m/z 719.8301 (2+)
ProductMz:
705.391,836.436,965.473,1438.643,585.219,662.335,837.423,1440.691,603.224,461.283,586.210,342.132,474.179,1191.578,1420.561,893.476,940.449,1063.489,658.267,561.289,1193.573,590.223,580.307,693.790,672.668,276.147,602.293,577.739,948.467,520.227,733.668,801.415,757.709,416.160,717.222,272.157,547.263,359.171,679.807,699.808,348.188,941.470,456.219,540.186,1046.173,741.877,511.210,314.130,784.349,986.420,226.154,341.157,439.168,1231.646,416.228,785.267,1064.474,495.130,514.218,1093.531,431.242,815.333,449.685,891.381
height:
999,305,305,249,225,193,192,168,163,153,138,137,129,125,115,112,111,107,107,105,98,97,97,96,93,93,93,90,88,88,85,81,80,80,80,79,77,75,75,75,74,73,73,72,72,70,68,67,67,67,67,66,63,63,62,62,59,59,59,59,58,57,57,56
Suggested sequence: EDTQEMPFNVTK
Confidence: probable, 90%
Intensity explained: 31%
Backbone bonds with an ion: 4 of 11
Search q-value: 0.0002
From protein: NK13 (Serpinb6b, O08804)
Protein's organism: Mus musculus
Measured neutral mass: 1437.646 Da
Annotated peaks:
705.391 y6
836.436 y7
965.473 y8
1093.531 y9
474.179 b4
603.224 b5
1438.643 parent
359.171 internal PFN

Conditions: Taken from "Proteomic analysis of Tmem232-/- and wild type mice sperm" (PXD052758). The sample was prepared from Mus musculus. Sample details: material: sperm from caudal epididymis; time: 8 weeks old; multiplexed genotypes: Tmem232 knockout and wild type. The digest was prepared with trypsin. Instrument | timsTOF Pro. Where isotope peaks gave a fragment's charge, it was converted to its singly charged m/z.